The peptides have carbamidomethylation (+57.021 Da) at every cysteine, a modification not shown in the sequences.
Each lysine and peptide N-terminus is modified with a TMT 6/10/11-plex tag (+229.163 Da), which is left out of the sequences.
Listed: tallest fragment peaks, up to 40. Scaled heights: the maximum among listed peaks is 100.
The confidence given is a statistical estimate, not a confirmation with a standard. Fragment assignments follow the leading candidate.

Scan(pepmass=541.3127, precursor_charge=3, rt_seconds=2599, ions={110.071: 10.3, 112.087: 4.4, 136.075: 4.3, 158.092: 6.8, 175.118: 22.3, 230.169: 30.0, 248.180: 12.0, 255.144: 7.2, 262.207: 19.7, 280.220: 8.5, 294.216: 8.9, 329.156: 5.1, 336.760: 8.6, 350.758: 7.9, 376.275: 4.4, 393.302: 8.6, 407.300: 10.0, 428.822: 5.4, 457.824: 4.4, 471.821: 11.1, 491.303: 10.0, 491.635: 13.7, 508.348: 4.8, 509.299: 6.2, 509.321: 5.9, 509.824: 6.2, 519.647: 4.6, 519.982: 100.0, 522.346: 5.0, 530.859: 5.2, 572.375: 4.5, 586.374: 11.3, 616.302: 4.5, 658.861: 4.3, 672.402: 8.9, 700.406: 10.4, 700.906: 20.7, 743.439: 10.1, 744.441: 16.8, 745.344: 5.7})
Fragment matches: 519.982 -> precursor-CH4SO+++ | 230.169 -> cleaved tag | 175.118 -> y1 | 586.374 -> b6++ | 471.821 -> b4++ | 407.300 -> b3++ | 294.216 -> b1++ | 350.758 -> b2++ | 158.092 -> y1-NH3 | 745.344 -> y6-CH4SO | 522.346 -> b5++ | 616.302 -> y5-CH4SO | 112.087 -> imm R-NH3
Candidates, best first:
- KLIETQM[Oxidation]ER - 99%
Formula: C64[13C]8H126N16[15N]2O21S
Precursor mass error: -6.9 ppm
Matched intensity: 50%
Protein match: CCR4-NOT transcription complex subunit 3 (Cnot3, Q8K0V4)
Location: 82-90
Order taken from the database: M7-E8

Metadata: The sample comes from Mus musculus. Sample conditions: material: CD4+ T cell blasts; extract: streptavidin affinity purification; mixed: p110δ-AviTag vs control pull-down, unstimulated vs TCR-stimulated. The proteins had been digested by trypsin. Peptides were fragmented with HCD and the spectra were recorded on Q Exactive Plus.